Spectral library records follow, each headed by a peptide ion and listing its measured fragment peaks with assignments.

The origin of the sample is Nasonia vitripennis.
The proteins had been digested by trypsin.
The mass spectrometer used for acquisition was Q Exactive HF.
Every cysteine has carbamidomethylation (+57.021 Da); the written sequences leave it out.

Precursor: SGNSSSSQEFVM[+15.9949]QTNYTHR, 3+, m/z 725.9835
[
(156.077, 26)
(175.118, 78) [y1+]
(202.080, 21) [internal NS]
(223.154, 34)
(251.150, 21)
(258.108, 21) [internal QE]
(259.103, 34) [b3+]
(284.170, 27)
(312.178, 20) [y2+]
(346.135, 27) [b4+]
(380.117, 28)
(413.226, 37) [y3+]
(576.289, 24) [y4+]
(690.328, 35) [y5+]
(708.322, 24)
(716.842, 92)
(717.343, 98)
(733.385, 71)
(791.372, 73) [y6+]
(792.386, 22)
(846.471, 23)
(872.385, 23) [y14++]
(915.900, 23) [y15++]
(916.414, 24)
(919.432, 100) [y7+]
(959.420, 34) [y16++]
(1002.467, 37) [y8-CH4SO+]
(1066.467, 89) [y8+]
(1165.522, 73) [y9+]
(1168.516, 67)
(1194.568, 25)
(1199.629, 35)
]
Certainty: near certain

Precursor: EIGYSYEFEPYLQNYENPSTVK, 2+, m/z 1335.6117
[
(215.139, 4) [a2+]
(225.123, 4) [b2-H2O+]
(243.133, 3) [b2+]
(251.102, 6) [internal YS]
(277.118, 4) [internal EF]
(290.113, 3) [internal GYS-H2O]
(293.112, 5) [internal YE]
(300.155, 5) [b3+]
(308.123, 3) [internal GYS]
(362.134, 3) [internal SYE-H2O]
(380.144, 7) [internal SYE]
(406.157, 4) [internal EFE]
(417.212, 8)
(435.222, 5)
(445.207, 9) [b4-H2O+]
(488.290, 4)
(509.195, 3)
(514.229, 7)
(527.214, 3) [internal SYEF]
(531.313, 26) [y5+]
(532.239, 12) [b5-H2O+]
(550.249, 3) [b5+]
(582.214, 3)
(600.226, 4)
(638.240, 3)
(645.356, 16) [y6+]
(656.253, 3)
(677.290, 5)
(695.300, 5) [b6-H2O+]
(713.310, 4) [b6+]
(714.400, 3)
(729.275, 3)
(774.407, 9)
(776.883, 4) [y13++]
(779.368, 3) [internal PYLQNY]
(824.343, 7) [b7-H2O+]
(842.356, 5) [b7+]
(876.338, 4)
(908.415, 4)
(937.461, 8) [y8+]
(971.409, 4) [b8-H2O+]
(989.418, 4) [b8+]
(1005.407, 4)
(1022.457, 8)
(1051.504, 16) [y9+]
(1100.456, 4) [b9-H2O+]
(1118.468, 5) [b9+]
(1162.537, 7) [y10-NH3+]
(1179.562, 15) [y10+]
(1292.649, 11) [y11+]
(1303.169, 3)
(1455.714, 5) [y12+]
(1534.753, 3) [y13-H2O+]
(1535.740, 8) [y13-NH3+]
(1552.764, 100) [y13+]
(1663.799, 5) [y14-H2O+]
(1664.795, 6) [y14-H2O+ M+1]
(1681.805, 20) [y14+]
(1828.885, 18) [y15+]
(1830.848, 7)
(1957.922, 11) [y16+]
(2120.982, 5) [y17+]
(2208.038, 5)
(2209.010, 6)
]
Certainty: near certain

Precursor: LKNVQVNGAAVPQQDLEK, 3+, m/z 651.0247
[
(136.075, 6)
(143.117, 2)
(147.112, 6) [y1+]
(187.144, 31)
(200.103, 6) [internal GAA]
(215.139, 16)
(226.119, 8) [internal PQ]
(230.081, 4)
(243.108, 3) [internal NGA]
(248.160, 4)
(276.156, 2) [y2+]
(286.175, 5)
(303.203, 3)
(354.177, 3) [internal PQQ]
(389.237, 2) [y3+]
(420.706, 2) [y7-NH3++]
(429.158, 1)
(429.221, 37) [y7++]
(431.236, 7)
(448.765, 5)
(462.762, 2) [b9++]
(469.201, 8) [internal PQQD]
(504.265, 3) [y4+]
(560.279, 9)
(582.288, 5) [internal PQQDL]
(604.322, 2)
(615.301, 2) [y5-NH3+]
(632.321, 9) [y5+]
(654.378, 4)
(673.363, 8)
(682.421, 4) [b6+]
(711.333, 9) [internal PQQDLE]
(730.341, 3)
(730.844, 5)
(742.375, 2) [y6-H2O+]
(743.358, 3) [y6-NH3+]
(760.380, 7) [y6+]
(774.410, 12)
(787.381, 2)
(801.441, 3)
(826.342, 4)
(839.427, 3) [y7-H2O+]
(851.902, 3)
(853.480, 4) [b8+]
(857.434, 100) [y7+]
(871.422, 3)
(889.435, 25)
(896.491, 2)
(924.519, 8) [b9+]
(956.501, 5) [y8+]
(961.504, 3)
(977.543, 2) [b10-H2O+]
(978.543, 8) [b10-NH3+]
(990.398, 4)
(995.562, 30) [b10+]
(1000.473, 3)
(1017.495, 15)
(1027.540, 5) [y9+]
(1053.477, 3)
(1079.532, 5)
(1088.529, 28)
(1094.634, 7) [b11+]
(1095.621, 3)
(1208.560, 3)
]
Certainty: near certain

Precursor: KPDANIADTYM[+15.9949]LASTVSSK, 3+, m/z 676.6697
[
(147.113, 11) [y1+]
(171.076, 8)
(175.119, 17)
(185.164, 15)
(213.159, 5)
(216.097, 9)
(219.112, 8)
(227.102, 11)
(228.134, 5)
(235.074, 15)
(246.123, 18)
(247.105, 23)
(257.139, 26)
(264.133, 38)
(274.118, 15)
(285.133, 30)
(292.128, 10)
(299.137, 5)
(321.178, 16) [y3+]
(382.142, 20)
(387.270, 10)
(521.286, 14) [y5+]
(526.259, 5) [b5+]
(529.784, 10)
(530.289, 33)
(605.268, 5)
(608.327, 38) [y6+]
(639.341, 9) [b6+]
(666.838, 41)
(667.830, 9)
(679.362, 46) [y7+]
(680.356, 11)
(710.380, 7) [b7+]
(726.270, 14)
(732.423, 9)
(750.392, 5)
(766.460, 27)
(792.446, 36) [y8+]
(825.406, 10) [b8+]
(832.463, 13)
(833.479, 18)
(834.471, 9)
(875.474, 10)
(880.438, 9)
(906.398, 9)
(908.438, 13) [b9-H2O+]
(909.430, 7) [b9-NH3+]
(923.479, 10)
(926.460, 18) [b9+]
(927.450, 9)
(939.477, 20) [y9+]
(961.493, 8)
(962.516, 13)
(970.397, 27)
(979.508, 9)
(1058.567, 25)
(1059.568, 100)
(1065.541, 31)
(1066.542, 68)
(1089.522, 15) [b10+]
(1137.573, 13)
(1212.606, 5)
(1213.612, 34)
(1236.558, 7) [b11+]
]
Certainty: near certain

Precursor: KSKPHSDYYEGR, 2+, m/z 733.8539
[
(129.102, 57)
(175.119, 11) [y1+]
(215.498, 10)
(216.133, 15) [b2+]
(232.139, 13) [y2+]
(344.227, 14) [b3+]
(562.244, 17) [y9++]
(663.384, 14)
(670.341, 44)
(684.395, 46)
(724.854, 10) [p-H2O++]
(889.370, 12) [y7+]
(1026.439, 10) [y8+]
(1123.477, 100) [y9+]
]
Certainty: near certain